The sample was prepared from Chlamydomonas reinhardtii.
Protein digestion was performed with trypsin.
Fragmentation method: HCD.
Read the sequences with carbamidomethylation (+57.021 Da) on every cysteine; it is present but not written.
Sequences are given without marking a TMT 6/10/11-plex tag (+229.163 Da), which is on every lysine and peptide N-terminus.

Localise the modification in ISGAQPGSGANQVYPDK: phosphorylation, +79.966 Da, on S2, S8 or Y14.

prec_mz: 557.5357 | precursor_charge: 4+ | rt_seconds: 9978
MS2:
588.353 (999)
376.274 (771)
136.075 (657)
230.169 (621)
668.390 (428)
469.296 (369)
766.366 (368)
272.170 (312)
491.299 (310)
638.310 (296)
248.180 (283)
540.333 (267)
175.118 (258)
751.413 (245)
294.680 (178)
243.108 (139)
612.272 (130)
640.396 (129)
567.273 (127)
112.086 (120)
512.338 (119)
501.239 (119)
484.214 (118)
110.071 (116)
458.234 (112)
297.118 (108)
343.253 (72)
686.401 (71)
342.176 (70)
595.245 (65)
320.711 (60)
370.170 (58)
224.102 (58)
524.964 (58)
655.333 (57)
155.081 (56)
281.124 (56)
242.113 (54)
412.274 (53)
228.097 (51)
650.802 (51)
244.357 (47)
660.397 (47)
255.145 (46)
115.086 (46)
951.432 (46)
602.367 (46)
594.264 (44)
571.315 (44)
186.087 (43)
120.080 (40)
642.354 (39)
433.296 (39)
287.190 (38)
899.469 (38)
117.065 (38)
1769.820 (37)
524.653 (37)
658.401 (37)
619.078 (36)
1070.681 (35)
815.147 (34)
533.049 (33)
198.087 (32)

The site is S2: IS[Phospho]GAQPGSGANQVYPDK. A fit to b3 at 567.273, b4 at 638.310 and b5 at 766.366 is obtained with S2 and not with S8. ion(s): b4 at 638.310, y4 at 751.413 and b5 at 766.366 | fits: S2 | does not fit: Y14.

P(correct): 0.99
Peak identities: 376.274 -> y1, 491.299 -> y2, 588.353 -> y3, 294.680 -> y3^2, 751.413 -> y4, 343.253 -> b1, 567.273 -> b3, 638.310 -> b4, 766.366 -> b5, 412.274 -> b2-H3PO4, 469.296 -> b3-H3PO4, 540.333 -> b4-H3PO4, 668.390 -> b5-H3PO4, 155.081 -> internal PG, 186.087 -> internal AN, 224.102 -> internal PGS-H2O, 242.113 -> internal PGS, 243.108 -> internal NQ, 342.176 -> internal NQV, 370.170 -> internal QPGS, 484.214 -> internal PGSGAN, 136.075 -> Imm-Y, 230.169 -> cleaved tag